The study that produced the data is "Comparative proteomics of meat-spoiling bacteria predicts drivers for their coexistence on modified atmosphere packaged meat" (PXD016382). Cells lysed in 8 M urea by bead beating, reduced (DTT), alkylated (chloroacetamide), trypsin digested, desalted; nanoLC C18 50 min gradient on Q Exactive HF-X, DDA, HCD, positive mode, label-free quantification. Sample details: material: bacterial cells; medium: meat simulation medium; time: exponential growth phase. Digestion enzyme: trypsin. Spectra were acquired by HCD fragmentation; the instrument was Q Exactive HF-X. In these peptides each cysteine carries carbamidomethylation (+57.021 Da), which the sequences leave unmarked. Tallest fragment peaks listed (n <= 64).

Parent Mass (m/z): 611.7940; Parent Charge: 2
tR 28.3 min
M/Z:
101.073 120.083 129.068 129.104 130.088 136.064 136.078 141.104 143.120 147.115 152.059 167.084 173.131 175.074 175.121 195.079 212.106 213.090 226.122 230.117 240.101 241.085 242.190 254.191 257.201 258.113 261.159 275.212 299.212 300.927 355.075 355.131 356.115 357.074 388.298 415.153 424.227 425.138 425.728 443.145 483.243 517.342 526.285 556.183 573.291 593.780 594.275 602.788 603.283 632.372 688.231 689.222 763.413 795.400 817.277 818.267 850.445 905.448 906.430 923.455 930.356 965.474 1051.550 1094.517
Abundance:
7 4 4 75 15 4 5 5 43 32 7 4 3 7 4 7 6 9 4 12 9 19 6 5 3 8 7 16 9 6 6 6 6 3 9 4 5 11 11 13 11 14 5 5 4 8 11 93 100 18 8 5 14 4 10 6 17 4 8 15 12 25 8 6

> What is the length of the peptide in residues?
Residues: 10.

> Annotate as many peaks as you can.
y1 (147.115), y2 (275.212), y3 (388.298), y4 (517.342), y5 (632.372), y6 (763.413), y7 (850.445), y7^2+ (425.728), y8 (965.474), y8^2+ (483.243), y9 (1094.517), b2 (258.113), y1-H2O (129.104), y1-NH3 (130.088), y2-H2O (257.201), b2-H2O (240.101), b2-NH3 (241.085), b3-H2O (355.131), b3-NH3 (356.115), b4-NH3 (443.145), b6-H2O (688.231), b6-NH3 (689.222), b7-H2O (817.277), b7-NH3 (818.267), b8-H2O (930.356), a1 (101.073), a2 (230.117), parent-H2O^2+ (602.788), parent-NH3^2+ (603.283), internal LK (242.190)

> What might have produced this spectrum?
QEDSMDELKK (prob. 99%)

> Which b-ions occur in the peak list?
b2.

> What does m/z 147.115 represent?
The peak at m/z 147.115 is assigned to y1, which represents the last residue (K), charge 1+.